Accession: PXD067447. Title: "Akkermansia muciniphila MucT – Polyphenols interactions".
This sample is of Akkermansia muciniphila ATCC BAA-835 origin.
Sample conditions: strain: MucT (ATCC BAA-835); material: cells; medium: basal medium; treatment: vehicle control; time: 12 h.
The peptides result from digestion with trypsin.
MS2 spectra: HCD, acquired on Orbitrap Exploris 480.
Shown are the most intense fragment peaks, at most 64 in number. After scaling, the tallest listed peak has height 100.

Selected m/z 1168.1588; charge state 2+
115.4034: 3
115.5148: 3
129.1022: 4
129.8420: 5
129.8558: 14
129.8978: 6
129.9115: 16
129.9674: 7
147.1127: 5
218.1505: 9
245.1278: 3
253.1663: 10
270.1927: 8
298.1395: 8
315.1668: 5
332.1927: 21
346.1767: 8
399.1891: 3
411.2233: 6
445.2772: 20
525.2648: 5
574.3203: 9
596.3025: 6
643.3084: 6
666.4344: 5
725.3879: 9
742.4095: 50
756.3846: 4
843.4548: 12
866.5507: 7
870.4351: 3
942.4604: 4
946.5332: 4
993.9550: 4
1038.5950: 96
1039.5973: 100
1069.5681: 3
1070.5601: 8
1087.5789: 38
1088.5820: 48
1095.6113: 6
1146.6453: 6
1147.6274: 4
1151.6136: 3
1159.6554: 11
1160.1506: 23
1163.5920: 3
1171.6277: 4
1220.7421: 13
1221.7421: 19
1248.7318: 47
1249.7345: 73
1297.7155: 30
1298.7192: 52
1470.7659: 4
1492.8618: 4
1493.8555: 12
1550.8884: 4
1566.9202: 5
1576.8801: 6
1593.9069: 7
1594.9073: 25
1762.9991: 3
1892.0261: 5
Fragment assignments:
129.1022 → y1-H2O
147.1127 → y1
218.1505 → y2
245.1278 → int. PF
253.1663 → b2-NH3
270.1927 → b2
298.1395 → int. PAE
315.1668 → y3-NH3
332.1927 → y3
346.1767 → int. PFT
399.1891 → int. TPAE
411.2233 → int. PAEL
445.2772 → y4
525.2648 → int. PAELN
574.3203 → y5
596.3025 → int. PAELNA
643.3084 → int. PFTPAE
666.4344 → b6
725.3879 → y7-NH3
742.4095 → y7
843.4548 → y8
866.5507 → b8
1038.5950 → b10
1039.5973 → b10 isotope
1069.5681 → y10-H2O
1070.5601 → y10-NH3
1087.5789 → y10
1088.5820 → y10 isotope
1220.7421 → a12
1221.7421 → a12 isotope
1248.7318 → b12
1297.7155 → y12
1492.8618 → b14
1576.8801 → b15-NH3
1593.9069 → b15
Likeliest peptide: LRPVTVTVGDPIPFTPAELNAK 99%
Modifications: none
Precursor mass error: +3.6 ppm
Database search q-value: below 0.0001
Species: Akkermansia muciniphila
Observed mass: 2334.303 Da
Stretches of unproven order: L1-R2, P3-V6, T7-V8, G9-D10, P11-I12, P13-F14, P16-A17